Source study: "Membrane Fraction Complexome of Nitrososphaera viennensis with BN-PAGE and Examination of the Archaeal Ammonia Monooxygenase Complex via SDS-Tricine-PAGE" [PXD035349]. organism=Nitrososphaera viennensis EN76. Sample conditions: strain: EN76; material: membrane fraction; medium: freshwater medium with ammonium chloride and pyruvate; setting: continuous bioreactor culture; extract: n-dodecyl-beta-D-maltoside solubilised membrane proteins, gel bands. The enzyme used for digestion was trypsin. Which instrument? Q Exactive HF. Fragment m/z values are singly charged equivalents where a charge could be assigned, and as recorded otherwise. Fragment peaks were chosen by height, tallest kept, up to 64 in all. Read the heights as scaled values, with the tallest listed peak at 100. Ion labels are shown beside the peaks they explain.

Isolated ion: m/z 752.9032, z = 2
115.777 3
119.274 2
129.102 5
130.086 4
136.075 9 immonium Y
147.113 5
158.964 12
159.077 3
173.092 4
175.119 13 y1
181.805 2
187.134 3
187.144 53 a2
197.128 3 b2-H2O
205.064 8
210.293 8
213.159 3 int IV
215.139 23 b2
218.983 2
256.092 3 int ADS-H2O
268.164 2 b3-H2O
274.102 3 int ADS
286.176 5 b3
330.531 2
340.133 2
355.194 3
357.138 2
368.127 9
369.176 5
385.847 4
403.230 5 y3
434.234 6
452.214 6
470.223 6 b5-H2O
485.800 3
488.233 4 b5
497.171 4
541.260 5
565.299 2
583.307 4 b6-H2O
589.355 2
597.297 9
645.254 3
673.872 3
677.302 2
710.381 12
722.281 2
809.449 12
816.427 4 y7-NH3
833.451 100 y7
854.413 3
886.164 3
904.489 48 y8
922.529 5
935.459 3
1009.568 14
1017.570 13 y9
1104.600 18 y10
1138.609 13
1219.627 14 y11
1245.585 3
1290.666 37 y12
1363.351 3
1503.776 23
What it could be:
1. TIADSLAPGYIVER (confidence 99%)
Formula: C67H109N17O22 | Monoisotopic mass: 1503.7933 Da | Intensity explained: 62% | Cleavages seen: 8 of 13 | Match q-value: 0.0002 | Protein's organism: Nitrososphaera viennensis | Residues the ladder does not order: T1-I2, P8-I11, V12-E13